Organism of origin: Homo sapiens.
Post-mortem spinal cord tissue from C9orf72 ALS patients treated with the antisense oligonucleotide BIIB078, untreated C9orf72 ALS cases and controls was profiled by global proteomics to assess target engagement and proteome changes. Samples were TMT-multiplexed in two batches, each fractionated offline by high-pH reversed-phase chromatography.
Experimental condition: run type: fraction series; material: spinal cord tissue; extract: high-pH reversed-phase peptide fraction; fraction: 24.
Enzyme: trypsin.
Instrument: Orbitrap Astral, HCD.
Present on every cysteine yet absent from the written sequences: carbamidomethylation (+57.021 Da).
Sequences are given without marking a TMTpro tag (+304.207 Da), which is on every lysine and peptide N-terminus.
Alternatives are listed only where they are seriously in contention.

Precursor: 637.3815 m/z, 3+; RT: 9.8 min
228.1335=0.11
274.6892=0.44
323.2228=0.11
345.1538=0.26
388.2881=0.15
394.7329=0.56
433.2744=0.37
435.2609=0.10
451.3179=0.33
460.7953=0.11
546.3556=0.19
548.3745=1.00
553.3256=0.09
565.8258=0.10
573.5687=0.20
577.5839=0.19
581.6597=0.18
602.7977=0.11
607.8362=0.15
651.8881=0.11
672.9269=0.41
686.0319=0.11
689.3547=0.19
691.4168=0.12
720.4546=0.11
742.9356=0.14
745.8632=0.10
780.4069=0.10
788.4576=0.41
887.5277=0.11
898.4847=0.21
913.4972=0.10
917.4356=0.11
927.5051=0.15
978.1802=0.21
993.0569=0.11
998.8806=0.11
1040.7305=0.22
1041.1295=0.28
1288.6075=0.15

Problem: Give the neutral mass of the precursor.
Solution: 1909.123 Da, where the mass equals 3 times (m/z − 1.00728).

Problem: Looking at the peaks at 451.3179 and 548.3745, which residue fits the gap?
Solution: With a residue mass of 97.0528, proline (P) matches the gap of 97.0566.

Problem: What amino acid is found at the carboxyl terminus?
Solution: Lysine, written K.

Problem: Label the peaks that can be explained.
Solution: 451.3179: y1, 548.3745: y2, 274.6892: y2++, 433.2744: b1, 546.3556: b2, 788.4576: b4, 887.5277: b5, 553.3256: y7-NH3++

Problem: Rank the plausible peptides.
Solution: QLNQVNFTLPK (almost certain)